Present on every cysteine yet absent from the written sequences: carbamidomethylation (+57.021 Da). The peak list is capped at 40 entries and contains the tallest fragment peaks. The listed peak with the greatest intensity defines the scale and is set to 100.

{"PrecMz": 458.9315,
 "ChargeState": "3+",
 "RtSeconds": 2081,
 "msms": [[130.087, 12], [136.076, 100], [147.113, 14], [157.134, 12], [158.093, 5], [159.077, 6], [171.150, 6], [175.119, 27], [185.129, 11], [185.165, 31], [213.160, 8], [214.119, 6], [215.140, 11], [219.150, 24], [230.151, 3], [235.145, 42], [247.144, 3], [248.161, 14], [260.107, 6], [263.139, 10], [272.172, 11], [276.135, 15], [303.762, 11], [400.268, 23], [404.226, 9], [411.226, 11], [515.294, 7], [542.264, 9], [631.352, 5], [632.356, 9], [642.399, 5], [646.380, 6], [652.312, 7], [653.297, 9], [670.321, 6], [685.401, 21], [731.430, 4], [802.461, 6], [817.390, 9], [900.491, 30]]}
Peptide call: YVVISQGLDKPR [0.99]
Elemental formula: C62H103N17O18 | Calculated monoisotopic mass: 1373.7667 Da | Backbone bonds with an ion: 7 of 11 | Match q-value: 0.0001 | Protein's organism: Equus caballus | Residues whose order the peaks leave open: Y1-V2, V3-I4, S5-Q6, G7-L8
Peaks accounted for: 175.12 = y1, 272.17 = y2, 400.27 = y3, 515.29 = y4, 685.40 = y6, 900.49 = y8, 263.14 = b2, 158.09 = y1-17, 235.15 = a2, 185.17 = VI-28 internal, 213.16 = VI internal, 136.08 = immonium Y
Probable co-eluting peptide: VFQMYTK/2 at m/z 458.74, with 147.11 = y1, 247.14 = b2, 248.16 = y2, 411.23 = y3, 542.26 = y4, 670.32 = y5, 817.39 = y6

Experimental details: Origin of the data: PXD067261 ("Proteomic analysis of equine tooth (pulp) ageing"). Sample organism: Equus caballus. Experimental condition: material: dental pulp of cheek tooth; extract: guanidine hydrochloride extract. Proteolysis: trypsin. Acquired on Q Exactive HF.